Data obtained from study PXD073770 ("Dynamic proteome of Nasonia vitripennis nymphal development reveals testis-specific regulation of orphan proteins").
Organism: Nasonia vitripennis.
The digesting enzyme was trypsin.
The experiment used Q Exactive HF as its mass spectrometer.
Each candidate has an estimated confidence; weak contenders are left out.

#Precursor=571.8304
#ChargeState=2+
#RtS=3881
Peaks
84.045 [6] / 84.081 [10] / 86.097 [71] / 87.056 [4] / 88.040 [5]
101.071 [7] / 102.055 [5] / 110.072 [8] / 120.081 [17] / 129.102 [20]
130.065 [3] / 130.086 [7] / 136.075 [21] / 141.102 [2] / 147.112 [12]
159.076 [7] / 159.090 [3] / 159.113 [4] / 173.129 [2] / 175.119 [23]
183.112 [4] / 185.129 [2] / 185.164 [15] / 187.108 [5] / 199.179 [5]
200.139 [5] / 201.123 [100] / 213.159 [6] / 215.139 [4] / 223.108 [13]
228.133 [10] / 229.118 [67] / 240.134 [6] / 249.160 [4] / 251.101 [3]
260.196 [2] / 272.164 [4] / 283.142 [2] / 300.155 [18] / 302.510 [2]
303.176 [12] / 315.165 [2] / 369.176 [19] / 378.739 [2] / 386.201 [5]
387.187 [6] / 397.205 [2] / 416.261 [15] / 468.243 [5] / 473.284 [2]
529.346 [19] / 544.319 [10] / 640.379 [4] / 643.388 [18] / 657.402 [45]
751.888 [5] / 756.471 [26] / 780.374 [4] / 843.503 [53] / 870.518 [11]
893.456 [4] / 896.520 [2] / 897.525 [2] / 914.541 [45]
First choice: DLASVQLLQR (very strong)
Modifications: none
Chemical formula: C49H87N15O16
Theoretical neutral mass: 1141.6455 Da
Share of listed intensity explained: 69%
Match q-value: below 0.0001
Observed mass: 1141.646 Da
Order not shown by the fragments: D1-L2
Peak annotations: 175.12: y1 +R; 303.18: y2 +Q; 416.26: y3 +L; 529.35: y4 +L; 657.40: y5 +Q; 756.47: y6 +V; 378.74: y6++; 843.50: y7 +S; 914.54: y8 +A; 229.12: b2 +DL; 300.16: b3 +A; 387.19: b4 +S; 640.38: y5-NH3; 369.18: b4-H2O; 468.24: b5-H2O; 88.04: a1; 201.12: a2; 159.11: int SV-CO; 185.13: int LA; 187.11: int SV; 200.14: int VQ-CO; 228.13: int VQ; 315.17: int SVQ; 84.05: immonium Q-NH3; 86.10: immonium L/I; 101.07: immonium Q
Likely interfering peptide: TGINIVANALR (2+, m/z 571.34): 159.08: b2; 386.20: b4; 473.28: y4; 544.32: y5; 643.39: y6; 870.52: y8